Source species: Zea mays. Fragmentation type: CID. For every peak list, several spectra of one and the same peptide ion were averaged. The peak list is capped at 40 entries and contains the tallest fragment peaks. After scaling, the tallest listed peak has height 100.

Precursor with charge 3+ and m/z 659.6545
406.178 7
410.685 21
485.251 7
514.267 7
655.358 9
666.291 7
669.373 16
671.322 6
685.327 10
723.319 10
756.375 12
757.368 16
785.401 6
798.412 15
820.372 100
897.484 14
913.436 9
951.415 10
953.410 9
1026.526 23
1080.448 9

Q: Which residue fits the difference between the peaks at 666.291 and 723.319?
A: Gap of 57.028 observed, consistent with residue mass 57.021 for glycine (G).

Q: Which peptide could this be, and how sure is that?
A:
#1 LEIELAEVEMPGLM(+15.99)AC(+57.02)R - 99%

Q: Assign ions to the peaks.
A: 406.178 = y3, 410.685 = y7++, 485.251 = b4, 666.291 = y5, 669.373 = b6, 723.319 = y6, 756.375 = y7-CH4SO, 798.412 = b7, 820.372 = y7, 897.484 = b8, 951.415 = y8, 1026.526 = b9, 1080.448 = y9

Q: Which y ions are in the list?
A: y3, y5, y6, y7, y8 and y9.

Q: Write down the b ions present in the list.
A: b4, b6, b7, b8 and b9.